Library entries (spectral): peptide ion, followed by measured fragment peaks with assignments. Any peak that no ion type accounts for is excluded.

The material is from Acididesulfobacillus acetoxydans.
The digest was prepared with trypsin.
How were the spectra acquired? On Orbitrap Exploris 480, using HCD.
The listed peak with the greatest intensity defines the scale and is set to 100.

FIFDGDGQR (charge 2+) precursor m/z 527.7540
101.072 [3] (imm(Q))
120.081 [61] (imm(F))
175.120 [10] (y1)
233.166 [69] (a2)
235.109 [2] (int(FD-CO))
261.161 [13] (b2)
263.105 [3] (int(FD))
360.201 [19] (y3)
515.222 [2] (y5-NH3)
532.250 [32] (y5)
647.277 [26] (y6)
776.337 [2] (y7-H2O)
794.347 [100] (y7)
907.429 [6] (y8)
Probability correct: 99%

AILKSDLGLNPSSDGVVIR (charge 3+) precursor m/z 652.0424
129.103 [47] (int(GV-CO))
143.119 [7] (int(LG-CO))
157.098 [7] (int(GV))
157.134 [26] (a2)
171.114 [6] (int(LG))
175.120 [18] (y1)
185.094 [8] (int(PS))
185.129 [16] (b2)
212.104 [6] (int(NP))
228.135 [6] (int(LN))
242.187 [6] (int(LK))
387.274 [11] (y3)
465.258 [71] (y9^2)
543.364 [36] (y5)
628.367 [9] (b6)
646.364 [5] (precursor-NH3^3)
658.389 [17] (y6)
745.427 [41] (y7)
798.477 [42] (b8)
814.451 [6] (y8-H2O)
832.459 [41] (y8)
911.550 [29] (b9)
929.510 [100] (y9)
1008.568 [8] (b10-NH3)
1025.599 [20] (b10)
1043.549 [10] (y10)
Probability correct: 99%